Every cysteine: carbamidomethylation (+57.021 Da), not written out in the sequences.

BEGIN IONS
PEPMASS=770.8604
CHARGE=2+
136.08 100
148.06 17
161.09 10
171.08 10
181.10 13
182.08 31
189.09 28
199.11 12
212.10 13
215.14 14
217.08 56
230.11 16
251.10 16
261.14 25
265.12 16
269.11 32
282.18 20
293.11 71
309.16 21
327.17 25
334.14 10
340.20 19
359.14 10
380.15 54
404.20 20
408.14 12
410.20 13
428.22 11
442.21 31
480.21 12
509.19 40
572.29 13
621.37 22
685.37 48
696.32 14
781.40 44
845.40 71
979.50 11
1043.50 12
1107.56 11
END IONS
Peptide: KQM(+15.99)PALCPTQTSY
Chance of being right: 0.99
PTMs: oxidation on M3 | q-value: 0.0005 | Protein: C-type LECtin (clec-56, Q19230) | Protein positions: 147-159 | Taxon: Caenorhabditis elegans | Specificity: one end was not made by the enzyme | Residues the ladder does not order: K1-M3, P4-A5, P8-T9, Q10-T11
Marked peaks:
136.08 → immonium Y
182.08 → y1
251.10 → y2-H2O
269.11 → y2
282.18 → internal PAL
309.16 → internal PTQ-H2O
327.17 → internal PTQ
340.20 → b3-CH4SO
359.14 → internal CPT
404.20 → b3
428.22 → internal PTQT
442.21 → internal PALC
480.21 → y4-H2O
572.29 → b5
621.37 → b6-CH4SO
685.37 → b6
696.32 → y6
781.40 → b7-CH4SO
845.40 → b7
979.50 → b9-CH4SO
1043.50 → b9
1107.56 → b10-CH4SO

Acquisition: Organism: Caenorhabditis elegans. Sample conditions: strain: syp-4::ha(ie29); gfp::cosa-1(meIs8); genotype: HA-tagged SYP-4, GFP-tagged COSA-1; material: meiotic nuclei from germline; time: young adult (48 hours after L1); medium: peptone-enriched nematode growth medium with E. coli OP50; treatment: bait: anti-HA antibody (SYP-4::HA); extract: anti-HA immunoprecipitation, in-gel digestion. The digest was prepared with chymotrypsin.